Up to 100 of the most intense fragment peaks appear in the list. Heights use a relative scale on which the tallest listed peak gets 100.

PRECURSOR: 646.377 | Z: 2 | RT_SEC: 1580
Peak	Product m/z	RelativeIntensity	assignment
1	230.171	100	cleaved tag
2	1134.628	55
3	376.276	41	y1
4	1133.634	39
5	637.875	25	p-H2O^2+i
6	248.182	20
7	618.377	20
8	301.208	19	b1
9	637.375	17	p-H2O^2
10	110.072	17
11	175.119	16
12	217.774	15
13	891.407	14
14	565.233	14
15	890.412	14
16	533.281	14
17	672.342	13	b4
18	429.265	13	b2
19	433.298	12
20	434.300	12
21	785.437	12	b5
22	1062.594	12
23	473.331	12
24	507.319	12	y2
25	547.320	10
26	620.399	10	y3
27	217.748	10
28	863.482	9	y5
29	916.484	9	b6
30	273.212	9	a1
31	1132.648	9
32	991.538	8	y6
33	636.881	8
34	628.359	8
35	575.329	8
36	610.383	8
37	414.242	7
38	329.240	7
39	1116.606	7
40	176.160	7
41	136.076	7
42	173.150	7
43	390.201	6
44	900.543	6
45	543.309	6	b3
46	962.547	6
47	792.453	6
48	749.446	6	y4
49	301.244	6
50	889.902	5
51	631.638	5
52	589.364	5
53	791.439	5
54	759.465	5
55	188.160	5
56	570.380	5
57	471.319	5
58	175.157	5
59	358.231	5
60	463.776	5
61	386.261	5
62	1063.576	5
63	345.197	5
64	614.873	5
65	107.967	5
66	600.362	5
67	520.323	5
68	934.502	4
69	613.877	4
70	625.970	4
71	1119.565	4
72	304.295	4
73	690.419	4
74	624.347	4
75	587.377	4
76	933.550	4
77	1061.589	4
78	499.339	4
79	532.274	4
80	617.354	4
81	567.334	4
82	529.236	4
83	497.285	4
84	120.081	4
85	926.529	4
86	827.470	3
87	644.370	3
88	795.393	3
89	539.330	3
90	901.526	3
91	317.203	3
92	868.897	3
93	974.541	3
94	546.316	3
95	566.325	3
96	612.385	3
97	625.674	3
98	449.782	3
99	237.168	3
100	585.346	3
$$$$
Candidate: [+229.1629]-AQNELMK[+229.1629], high
Chemical formula: C50[13C]8H100N12[15N]2O16S; Calculated mass: 1290.7372 Da; Intensity explained: 33%; Backbone bonds with an ion: 6 of 6; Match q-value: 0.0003; Protein match: Structural maintenance of chromosomes protein (Smc2, D4A5Q2); Taxon: Rattus norvegicus; Observed mass: 1290.739 Da; Residues the ladder does not order: none

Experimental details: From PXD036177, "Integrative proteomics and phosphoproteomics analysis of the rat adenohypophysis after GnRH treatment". Organism: Rattus norvegicus. Proteolysis: trypsin. Peptides were fragmented with HCD and the spectra were recorded on Q Exactive HF.